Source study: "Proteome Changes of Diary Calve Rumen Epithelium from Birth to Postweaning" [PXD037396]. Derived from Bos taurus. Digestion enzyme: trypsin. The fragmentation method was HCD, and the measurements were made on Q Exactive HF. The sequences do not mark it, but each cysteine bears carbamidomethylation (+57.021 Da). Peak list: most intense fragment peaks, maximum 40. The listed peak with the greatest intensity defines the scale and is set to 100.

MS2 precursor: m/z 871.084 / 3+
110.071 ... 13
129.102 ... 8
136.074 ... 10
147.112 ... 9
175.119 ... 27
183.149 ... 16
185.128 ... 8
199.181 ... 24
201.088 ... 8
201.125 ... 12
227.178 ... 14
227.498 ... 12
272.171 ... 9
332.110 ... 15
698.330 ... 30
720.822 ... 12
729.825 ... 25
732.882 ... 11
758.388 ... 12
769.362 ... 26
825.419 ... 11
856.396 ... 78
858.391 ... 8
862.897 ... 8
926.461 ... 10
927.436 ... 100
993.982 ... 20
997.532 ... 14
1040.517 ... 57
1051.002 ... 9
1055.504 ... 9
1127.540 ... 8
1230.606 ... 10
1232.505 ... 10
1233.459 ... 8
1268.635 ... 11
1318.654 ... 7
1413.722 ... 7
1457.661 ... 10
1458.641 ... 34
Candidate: LLTSHTGN(+0.98)TSNSEDILASACYTVR (probable, 90%)
PTMs: deamidation on N8 | Elemental formula: C108H175N31O42S | Calculated mass: 2610.2232 Da | Share of listed intensity explained: 72% | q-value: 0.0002 | Taxon: Bos taurus | Residues whose order the peaks leave open: T3-N8, S10-N11, S12-E13, C20-V23
Peak identities: 110.071 -> immonium H, 136.074 -> immonium Y, 175.119 -> y1, 185.128 -> internal LA, 199.181 -> a2, 201.125 -> internal TV, 227.178 -> b2, 332.110 -> internal SED, 698.330 -> y5, 720.822 -> b14-H2O 2+, 729.825 -> b14 2+, 769.362 -> y6, 825.419 -> b8, 856.396 -> y7, 926.461 -> b9, 927.436 -> y8, 1040.517 -> y9, 1127.540 -> b11, 1268.635 -> y11, 1458.641 -> b14